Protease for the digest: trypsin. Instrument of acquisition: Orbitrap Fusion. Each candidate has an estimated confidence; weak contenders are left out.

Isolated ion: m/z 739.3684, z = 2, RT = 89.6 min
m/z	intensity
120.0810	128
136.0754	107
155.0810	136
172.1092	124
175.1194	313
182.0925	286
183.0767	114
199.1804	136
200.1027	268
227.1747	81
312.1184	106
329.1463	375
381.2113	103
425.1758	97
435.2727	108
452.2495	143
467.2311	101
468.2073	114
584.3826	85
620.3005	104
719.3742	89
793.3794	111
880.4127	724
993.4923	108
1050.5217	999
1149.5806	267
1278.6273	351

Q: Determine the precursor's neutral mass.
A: 1476.722 Da, obtained as 2 × (m/z − 1.00728).

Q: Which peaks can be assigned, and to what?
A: 175.1194 y1; 435.2727 y3; 793.3794 y6; 880.4127 y7; 993.4923 y8; 1050.5217 y9; 1149.5806 y10; 1278.6273 y11; 200.1027 b2; 329.1463 b3; 182.0925 b2-H2O; 183.0767 b2-NH3; 312.1184 b3-NH3; 467.2311 b5-H2O; 468.2073 b5-NH3; 172.1092 a2; 120.0810 Imm-F

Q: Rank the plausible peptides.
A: QAEVGISNEDIFR
How sure: 99%